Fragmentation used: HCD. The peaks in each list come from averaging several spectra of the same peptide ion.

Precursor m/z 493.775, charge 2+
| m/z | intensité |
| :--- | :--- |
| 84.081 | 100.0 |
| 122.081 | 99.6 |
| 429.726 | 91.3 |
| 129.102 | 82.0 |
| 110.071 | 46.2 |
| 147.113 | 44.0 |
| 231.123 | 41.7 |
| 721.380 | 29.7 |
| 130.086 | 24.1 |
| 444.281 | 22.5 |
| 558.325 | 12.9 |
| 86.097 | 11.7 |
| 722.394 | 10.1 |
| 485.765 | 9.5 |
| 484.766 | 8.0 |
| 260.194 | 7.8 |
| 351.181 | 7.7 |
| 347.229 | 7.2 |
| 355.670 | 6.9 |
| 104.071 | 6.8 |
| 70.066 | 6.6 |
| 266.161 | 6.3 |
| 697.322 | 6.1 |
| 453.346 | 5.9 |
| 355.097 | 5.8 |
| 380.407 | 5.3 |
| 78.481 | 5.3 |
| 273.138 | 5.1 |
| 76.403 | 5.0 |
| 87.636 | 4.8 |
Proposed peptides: {"KHYNPSLK": "99%"}
Intensity explained: 66% | Order not fixed by the main ion series: none
Peak assignments:
  147.113 y1
  260.194 y2
  347.229 y3
  444.281 y4
  558.325 y5
  429.726 y7 2+
  266.161 b2
  129.102 y1-H2O
  130.086 y1-NH3
  355.670 b6-NH3 2+
  484.766 prec-H2O 2+
  70.066 imm(P)
  84.081 imm(K-NH3)
  86.097 imm(L/I)
  110.071 imm(H)